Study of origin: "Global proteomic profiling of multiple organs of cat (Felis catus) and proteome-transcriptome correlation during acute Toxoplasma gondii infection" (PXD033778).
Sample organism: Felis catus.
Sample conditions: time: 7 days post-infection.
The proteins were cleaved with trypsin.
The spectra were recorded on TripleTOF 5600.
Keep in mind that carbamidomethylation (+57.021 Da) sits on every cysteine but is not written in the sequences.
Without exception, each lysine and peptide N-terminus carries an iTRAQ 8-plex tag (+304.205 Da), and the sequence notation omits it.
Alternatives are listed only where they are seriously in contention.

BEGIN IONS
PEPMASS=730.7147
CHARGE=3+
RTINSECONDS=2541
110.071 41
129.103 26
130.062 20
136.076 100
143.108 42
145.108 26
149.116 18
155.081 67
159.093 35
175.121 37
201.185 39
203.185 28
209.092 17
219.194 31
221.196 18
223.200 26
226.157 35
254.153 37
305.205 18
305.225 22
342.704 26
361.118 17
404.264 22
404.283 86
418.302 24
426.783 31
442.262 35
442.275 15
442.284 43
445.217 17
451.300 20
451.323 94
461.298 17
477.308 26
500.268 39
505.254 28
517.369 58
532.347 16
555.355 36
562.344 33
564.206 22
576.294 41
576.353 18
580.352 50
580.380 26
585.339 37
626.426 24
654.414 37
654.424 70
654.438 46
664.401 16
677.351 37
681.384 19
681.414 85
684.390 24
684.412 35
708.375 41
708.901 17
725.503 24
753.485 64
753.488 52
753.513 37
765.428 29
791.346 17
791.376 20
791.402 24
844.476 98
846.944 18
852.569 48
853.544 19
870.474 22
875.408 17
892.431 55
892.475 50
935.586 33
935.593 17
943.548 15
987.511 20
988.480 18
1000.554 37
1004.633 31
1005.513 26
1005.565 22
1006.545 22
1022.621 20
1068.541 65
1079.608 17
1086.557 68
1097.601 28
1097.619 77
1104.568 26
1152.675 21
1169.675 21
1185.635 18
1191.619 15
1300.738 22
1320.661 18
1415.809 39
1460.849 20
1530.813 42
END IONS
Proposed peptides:
1. HIEWESVLTNTAGCLR, 0.99
Elemental formula: C88[13C]7H152N27[15N]O29S
Error: +0.8 ppm
Share of listed intensity explained: 22%
Cleavages seen: 13 of 15
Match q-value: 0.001
Annotation:
| m/z | ion |
|---|---|
| 110.071 | Imm-H |
| 159.093 | Imm-W |
| 175.121 | y1 |
| 342.704 | b3(2+) |
| 442.275 | b1 |
| 500.268 | b5(2+) |
| 505.254 | y4 |
| 555.355 | b2 |
| 576.294 | y5 |
| 677.351 | y6 |
| 684.390 | b3 |
| 791.376 | y7 |
| 870.474 | b4 |
| 875.408 | y8-17 |
| 892.431 | y8 |
| 987.511 | y9-18 |
| 988.480 | y9-17 |
| 1005.513 | y9 |
| 1068.541 | b6-18 |
| 1086.557 | b6 |
| 1104.568 | y10 |
| 1185.635 | b7 |
| 1191.619 | y11 |
| 1320.661 | y12 |